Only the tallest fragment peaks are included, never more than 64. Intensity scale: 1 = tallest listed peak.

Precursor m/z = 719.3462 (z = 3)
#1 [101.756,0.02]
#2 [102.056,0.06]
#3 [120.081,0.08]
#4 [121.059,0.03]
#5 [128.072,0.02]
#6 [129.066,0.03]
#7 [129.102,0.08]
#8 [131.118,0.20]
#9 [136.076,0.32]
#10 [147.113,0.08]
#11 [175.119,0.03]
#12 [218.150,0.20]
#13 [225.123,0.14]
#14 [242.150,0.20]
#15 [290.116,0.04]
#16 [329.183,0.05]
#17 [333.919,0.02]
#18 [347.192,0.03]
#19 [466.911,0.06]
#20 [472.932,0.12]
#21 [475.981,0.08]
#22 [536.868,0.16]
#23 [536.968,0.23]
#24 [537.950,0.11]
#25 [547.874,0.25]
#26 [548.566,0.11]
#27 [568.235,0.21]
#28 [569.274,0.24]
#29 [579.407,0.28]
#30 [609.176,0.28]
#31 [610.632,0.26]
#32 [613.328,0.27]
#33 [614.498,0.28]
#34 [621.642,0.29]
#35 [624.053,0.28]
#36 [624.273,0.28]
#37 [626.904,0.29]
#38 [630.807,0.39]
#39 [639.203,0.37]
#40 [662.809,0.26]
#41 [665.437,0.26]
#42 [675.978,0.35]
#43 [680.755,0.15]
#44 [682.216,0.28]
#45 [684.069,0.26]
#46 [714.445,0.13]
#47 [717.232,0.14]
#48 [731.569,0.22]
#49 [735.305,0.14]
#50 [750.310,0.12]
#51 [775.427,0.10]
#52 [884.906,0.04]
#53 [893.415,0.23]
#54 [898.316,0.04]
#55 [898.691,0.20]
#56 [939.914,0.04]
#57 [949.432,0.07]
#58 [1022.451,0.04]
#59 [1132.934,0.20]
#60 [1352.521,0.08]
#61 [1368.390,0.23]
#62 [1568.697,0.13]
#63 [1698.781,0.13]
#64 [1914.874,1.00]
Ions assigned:
147.113  y1
218.150  y2
347.192  y3
1698.781  y14
893.415  y15^2
1914.874  y16
242.150  b2
1568.697  b13
129.102  y1-18
329.183  y3-18
884.906  y15-17^2
949.432  y16-17^2
225.123  b2-17
102.056  imm. E
Likeliest peptide: LQESTQNHRDETEQIEAK [probable]
Molecular formula: C87H142N28O36
Calculated mass: 2155.0142 Da
Precursor mass error: +1.2 ppm
Bonds covered: 7 of 17
Protein: OSM3-like kinesin, putative (Tb05.1P6.90, Q57ZS8)
Protein's organism: Trypanosoma brucei
Neutral mass: 2155.017 Da
Order not fixed by the main ion series: L1-Q2, T5-E13, Q14-I15

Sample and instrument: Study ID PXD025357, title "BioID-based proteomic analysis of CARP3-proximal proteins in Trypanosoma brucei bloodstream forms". The biological material was derived from Trypanosoma brucei. Sample details: material: cells; time: bloodstream form. Proteolysis: trypsin. The experiment used Q Exactive as its mass spectrometer. Note that fragments of known charge are reported as if singly charged.